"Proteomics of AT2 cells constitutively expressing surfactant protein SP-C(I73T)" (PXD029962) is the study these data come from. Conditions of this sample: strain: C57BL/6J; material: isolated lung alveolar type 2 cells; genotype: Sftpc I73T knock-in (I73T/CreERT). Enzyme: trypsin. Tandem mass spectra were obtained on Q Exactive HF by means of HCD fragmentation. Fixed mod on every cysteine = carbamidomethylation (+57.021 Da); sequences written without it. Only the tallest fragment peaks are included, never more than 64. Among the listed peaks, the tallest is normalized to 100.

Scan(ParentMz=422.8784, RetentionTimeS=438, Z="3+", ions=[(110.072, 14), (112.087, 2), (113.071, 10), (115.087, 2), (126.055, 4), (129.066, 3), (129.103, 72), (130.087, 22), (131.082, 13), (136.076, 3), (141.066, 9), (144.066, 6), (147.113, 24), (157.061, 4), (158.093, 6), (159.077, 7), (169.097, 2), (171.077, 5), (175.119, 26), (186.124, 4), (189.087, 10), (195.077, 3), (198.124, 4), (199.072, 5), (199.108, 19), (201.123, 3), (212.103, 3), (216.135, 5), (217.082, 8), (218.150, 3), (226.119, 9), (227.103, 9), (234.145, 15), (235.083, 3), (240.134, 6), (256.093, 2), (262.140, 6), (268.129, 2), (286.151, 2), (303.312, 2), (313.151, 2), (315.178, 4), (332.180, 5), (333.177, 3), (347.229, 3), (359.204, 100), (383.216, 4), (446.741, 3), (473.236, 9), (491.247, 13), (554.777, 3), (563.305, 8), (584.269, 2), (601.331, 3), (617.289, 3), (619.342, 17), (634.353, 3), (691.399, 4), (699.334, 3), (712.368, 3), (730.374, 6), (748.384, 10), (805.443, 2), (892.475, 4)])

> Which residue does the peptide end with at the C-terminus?
K, that is, lysine.

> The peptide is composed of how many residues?
Residue count: 12.

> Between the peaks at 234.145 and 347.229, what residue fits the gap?
The distance between the peaks is 113.084, which fits the residue mass of leucine or isoleucine (L/I), 113.084.

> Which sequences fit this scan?
GTDTSNKSEISK (almost certain, 99%)

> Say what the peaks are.
129.103 (y1-H2O); 147.113 (y1); 130.087 (y1-NH3); 234.145 (y2); 131.082 (a2); 141.066 (b2-H2O); 563.305 (y5); 159.077 (b2); 216.135 (y2-H2O); 691.399 (y6); 892.475 (y8); 446.741 (y8++); 347.229 (y3); 554.777 (y10++); 805.443 (y7); 256.093 (b3-H2O)